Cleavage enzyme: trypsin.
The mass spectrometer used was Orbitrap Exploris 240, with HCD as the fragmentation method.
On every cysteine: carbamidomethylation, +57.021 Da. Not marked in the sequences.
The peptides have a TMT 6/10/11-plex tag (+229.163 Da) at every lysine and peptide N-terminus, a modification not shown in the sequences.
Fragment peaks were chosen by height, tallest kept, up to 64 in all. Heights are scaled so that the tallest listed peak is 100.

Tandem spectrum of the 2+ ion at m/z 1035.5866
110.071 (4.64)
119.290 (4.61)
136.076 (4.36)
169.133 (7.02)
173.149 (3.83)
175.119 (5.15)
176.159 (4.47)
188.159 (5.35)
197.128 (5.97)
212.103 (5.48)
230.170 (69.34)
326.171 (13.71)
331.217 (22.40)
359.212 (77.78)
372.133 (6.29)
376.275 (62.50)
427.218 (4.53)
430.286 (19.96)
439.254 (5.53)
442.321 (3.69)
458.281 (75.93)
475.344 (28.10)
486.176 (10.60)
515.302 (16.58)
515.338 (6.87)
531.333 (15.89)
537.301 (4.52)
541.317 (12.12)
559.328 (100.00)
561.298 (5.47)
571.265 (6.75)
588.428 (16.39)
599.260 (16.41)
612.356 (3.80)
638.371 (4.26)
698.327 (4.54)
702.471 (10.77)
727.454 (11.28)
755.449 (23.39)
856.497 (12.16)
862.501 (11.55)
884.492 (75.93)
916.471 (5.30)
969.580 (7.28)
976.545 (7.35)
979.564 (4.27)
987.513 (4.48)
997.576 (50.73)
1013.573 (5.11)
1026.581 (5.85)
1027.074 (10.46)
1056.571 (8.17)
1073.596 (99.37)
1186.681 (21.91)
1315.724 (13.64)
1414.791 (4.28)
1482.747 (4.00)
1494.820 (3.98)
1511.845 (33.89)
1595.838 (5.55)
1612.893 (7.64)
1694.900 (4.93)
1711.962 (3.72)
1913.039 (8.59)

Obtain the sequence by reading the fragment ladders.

The precursor is at m/z 1035.5866, its charge is 2+, and its neutral mass is 2069.159 Da.

y ladder from the C-terminus, baseline water + proton = 19.018:
y1 376.275: +357.257 = K(+229.16)
y2 475.344: +99.069 = V
y3 588.428: +113.084 = L/I
y4 702.471: +114.043 = N
y5 862.501: +160.030 = C(+57.02)
y6 976.545: +114.044 = N
y7 1073.596: +97.051 = P
y8 1186.681: +113.085 = L/I
y9 1315.724: +129.043 = E
y10 1414.791: +99.067 = V
y11 1511.845: +97.054 = P
y12 1612.893: +101.048 = T
y13 1711.962: +99.069 = V
The whole peptide (MH+) lies 358.20 above the last y ion, matching E with the terminal +229.16

b-ion series, N-terminus onward, starting at 1.007 (a proton):
b1 359.212: +358.205 = E with the terminal +229.16
b2 458.281: +99.069 = V
b3 559.328: +101.047 = T
b5 755.449: +196.121 = possibly P + V (order not shown)
b6 884.492: +129.043 = E
b7 997.576: +113.084 = L/I
b? 1482.747: +485.171 = a stretch that the mass alone does not identify
b? 1595.838: +113.091 = L/I
b? 1694.900: +99.062 = V
MH+ minus water minus the last b ion: 357.26 = K(+229.16)

EVTPVELPNCNLVK matches; calculated mass 2069.160 Da. Note that the steps do not separate L from I.

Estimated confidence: almost certain, 99%
Assigned peaks: y1 (376.28), y2 (475.34), y3 (588.43), y4 (702.47), y5 (862.50), y6 (976.55), y7 (1073.60), y7 2+ (537.30), y8 (1186.68), y9 (1315.72), y10 (1414.79), y11 (1511.85), y12 (1612.89), y13 (1711.96), b1 (359.21), b2 (458.28), b3 (559.33), b5 (755.45), b6 (884.49), b7 (997.58), b11 (1482.75), b12 (1595.84), b13 (1694.90), y7-NH3 (1056.57), y11-NH3 (1494.82), b3-H2O (541.32), b4-H2O (638.37), b7-H2O (979.56), a1 (331.22), a2 (430.29), a3 (531.33), a5 (727.45), a6 (856.50), a7 (969.58), prec-H2O 2+ (1026.58), prec-NH3 2+ (1027.07), internal PV-CO (169.13), internal PV (197.13), internal PN (212.10), internal PVE (326.17), internal PNC (372.13), internal TPVE (427.22), internal PVEL (439.25), internal PNCN (486.18), internal PNCNL (599.26), internal PNCNLV (698.33), tag ion (230.17)